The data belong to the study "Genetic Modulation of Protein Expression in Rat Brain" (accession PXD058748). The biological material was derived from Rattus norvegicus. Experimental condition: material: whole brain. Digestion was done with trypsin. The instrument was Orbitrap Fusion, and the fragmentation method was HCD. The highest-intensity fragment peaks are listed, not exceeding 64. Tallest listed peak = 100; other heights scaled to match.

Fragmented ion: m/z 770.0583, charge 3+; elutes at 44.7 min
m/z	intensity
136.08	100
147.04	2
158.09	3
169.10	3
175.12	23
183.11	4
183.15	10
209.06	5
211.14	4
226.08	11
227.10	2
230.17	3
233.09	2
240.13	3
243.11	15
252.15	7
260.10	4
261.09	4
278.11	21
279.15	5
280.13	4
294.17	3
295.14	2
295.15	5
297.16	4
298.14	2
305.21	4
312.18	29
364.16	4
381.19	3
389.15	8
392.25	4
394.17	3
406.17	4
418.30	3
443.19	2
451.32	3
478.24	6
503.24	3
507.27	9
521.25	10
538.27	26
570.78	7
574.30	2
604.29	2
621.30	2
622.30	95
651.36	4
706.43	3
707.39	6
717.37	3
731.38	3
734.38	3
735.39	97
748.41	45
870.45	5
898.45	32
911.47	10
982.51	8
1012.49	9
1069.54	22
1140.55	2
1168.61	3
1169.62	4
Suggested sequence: [TMTpro]-SDDIYNQVSAYPLPEHR
Assignment confidence: 99%
Formula: C96[13C]7H155N25[15N]2O33 | Matched intensity: 85% | Backbone bonds with an ion: 15 of 16 | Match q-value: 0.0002 | Protein match: WASH complex subunit 5 (Washc5, A0A8I6AFP0) | Organism: Rattus norvegicus | Neutral mass: 2307.153 Da
Fragment annotation: 136.08 [Imm-Y] | 735.39 [b4] | 622.30 [b3] | 748.41 [y6] | 898.45 [b5] | 312.18 [y2] | 538.27 [y4] | 175.12 [y1] | 1069.54 [y9] | 278.11 [int. YN] | 243.11 [int. NQ] | 911.47 [y7] | 521.25 [y4-17] | 183.15 [int. PL-28] | 507.27 [b2] | 1012.49 [b6] | 982.51 [y8] | 707.39 [a4] | 870.45 [a5] | 295.15 [y2-17] | 211.14 [int. PL] | 364.16 [int. PEH] | 1169.62 [y10+i] | 305.21 [tag ion] | 406.17 [int. YNQ] | 651.36 [y5] | 392.25 [b1] | 158.09 [y1-17] | 1168.61 [y10] | 294.17 [y2-18] | 731.38 [y6-17] | 717.37 [b4-18] | 1140.55 [b7] | 574.30 [int. PLPEH] | 227.10 [int. PE] | 604.29 [b3-18]